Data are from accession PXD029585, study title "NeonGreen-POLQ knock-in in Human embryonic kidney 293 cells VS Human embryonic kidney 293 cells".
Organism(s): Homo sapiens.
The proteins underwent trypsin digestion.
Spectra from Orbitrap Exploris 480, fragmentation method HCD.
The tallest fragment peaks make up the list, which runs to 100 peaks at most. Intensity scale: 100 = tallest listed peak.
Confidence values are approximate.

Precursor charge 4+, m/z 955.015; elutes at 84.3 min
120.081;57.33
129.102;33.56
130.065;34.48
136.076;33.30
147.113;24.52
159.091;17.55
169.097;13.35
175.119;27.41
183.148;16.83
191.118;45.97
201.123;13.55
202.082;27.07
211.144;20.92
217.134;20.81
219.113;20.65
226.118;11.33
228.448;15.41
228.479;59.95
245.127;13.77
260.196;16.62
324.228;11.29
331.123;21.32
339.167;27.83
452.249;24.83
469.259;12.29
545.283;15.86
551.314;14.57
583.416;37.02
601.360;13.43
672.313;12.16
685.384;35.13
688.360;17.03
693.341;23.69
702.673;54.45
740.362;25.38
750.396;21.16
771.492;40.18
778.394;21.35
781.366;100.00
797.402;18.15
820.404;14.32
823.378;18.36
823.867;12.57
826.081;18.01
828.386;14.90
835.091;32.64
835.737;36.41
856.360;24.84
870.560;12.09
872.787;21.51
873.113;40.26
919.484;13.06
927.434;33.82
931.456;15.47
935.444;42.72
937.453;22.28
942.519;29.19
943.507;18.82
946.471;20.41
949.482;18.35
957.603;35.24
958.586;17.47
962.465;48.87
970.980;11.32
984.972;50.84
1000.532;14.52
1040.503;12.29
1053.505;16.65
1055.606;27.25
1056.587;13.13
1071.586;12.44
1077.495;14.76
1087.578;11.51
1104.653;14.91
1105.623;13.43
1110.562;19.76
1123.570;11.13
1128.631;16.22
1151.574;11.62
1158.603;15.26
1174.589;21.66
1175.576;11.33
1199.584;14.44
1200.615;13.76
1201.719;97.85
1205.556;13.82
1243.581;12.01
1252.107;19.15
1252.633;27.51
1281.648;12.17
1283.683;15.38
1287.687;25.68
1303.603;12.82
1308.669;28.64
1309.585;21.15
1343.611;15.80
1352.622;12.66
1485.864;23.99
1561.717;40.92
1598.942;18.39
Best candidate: AFSESLKRPWEDDPPNVHIIGNLPFSVSTPLIIK (99%)
Modified residues: none | Explained intensity: 41% | Protein match: Dimethyladenosine transferase 1, mitochondrial (TFB1M, Q8WVM0) | Taxon: Homo sapiens | Stretches of unproven order: A1-F2, S3-R8, P9-D13, P14-N16, G21-N22, S28-T29, P30-I32
Annotation: 147.11 (y1+ +K), 260.20 (y2+ +I), 583.42 (y5+ +PLI), 771.49 (y7+ +ST), 870.56 (y8+ +V), 957.60 (y9+ +S), 1104.65 (y10+ +F), 1201.72 (y11+ +P), 601.36 (y11++), 1485.86 (y14+ +GNL), 1598.94 (y15+ +I), 219.11 (b2+ +AF), 919.48 (b8+), 1561.72 (b13+), 781.37 (b13++), 935.44 (b16++ +PPN), 984.97 (b17++ +V), 1053.51 (b18++ +H), 702.67 (b18+++), 740.36 (b19+++ +I), 1252.11 (b22++ +IGN), 835.09 (b22+++), 1308.67 (b23++ +L), 872.79 (b23+++), 129.10 (y1-H2O+), 191.12 (a2+), 324.23 (internal PLI), 545.28 (internal PPNVH), 120.08 (imm(F)), 159.09 (imm(W))
Looks chimeric with: KASGDLIPWTVSEQFQDPDFGGLSGGR, charge 3, m/z 955.47; its peaks: 175.12 (y1+), 685.38 (b7+), 962.47 (y10+), 1077.50 (y11+), 1205.56 (y12+), 1352.62 (y13+)